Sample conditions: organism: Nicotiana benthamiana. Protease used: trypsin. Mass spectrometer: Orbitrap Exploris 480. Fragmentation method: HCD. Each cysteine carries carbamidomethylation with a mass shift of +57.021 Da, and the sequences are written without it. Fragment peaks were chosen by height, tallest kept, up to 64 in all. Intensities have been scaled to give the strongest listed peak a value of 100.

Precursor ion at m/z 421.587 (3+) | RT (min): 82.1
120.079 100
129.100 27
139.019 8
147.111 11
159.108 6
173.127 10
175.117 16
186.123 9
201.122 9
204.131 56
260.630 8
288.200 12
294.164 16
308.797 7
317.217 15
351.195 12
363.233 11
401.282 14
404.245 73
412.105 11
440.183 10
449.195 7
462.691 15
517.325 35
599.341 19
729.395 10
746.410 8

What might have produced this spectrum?
KVLSNGFISLGK
How sure: firm, 99%

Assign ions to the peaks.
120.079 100 imm. F
129.100 27 y1-H2O
139.019 8 ?
147.111 11 y1
159.108 6 y3^2+
173.127 10 int LS-CO
175.117 16 ?
186.123 9 y2-H2O
201.122 9 int LS
204.131 56 y2
260.630 8 ?
288.200 12 ?
294.164 16 ?
308.797 7 ?
317.217 15 y3
351.195 12 ?
363.233 11 ?
401.282 14 ?
404.245 73 y4
412.105 11 ?
440.183 10 ?
449.195 7 ?
462.691 15 ?
517.325 35 y5
599.341 19 b6
729.395 10 b7-NH3
746.410 8 b7

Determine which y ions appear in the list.
y1, y2, y3, y4 and y5.

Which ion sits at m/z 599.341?
The identity of the m/z 599.341 peak is b6: the first 6 residues (KVLSNG), charge 1+.

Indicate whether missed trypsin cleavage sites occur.
It contains 1, located after K1.

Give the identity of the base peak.
For m/z 120.079, the assignment is imm. F: the immonium ion of phenylalanine.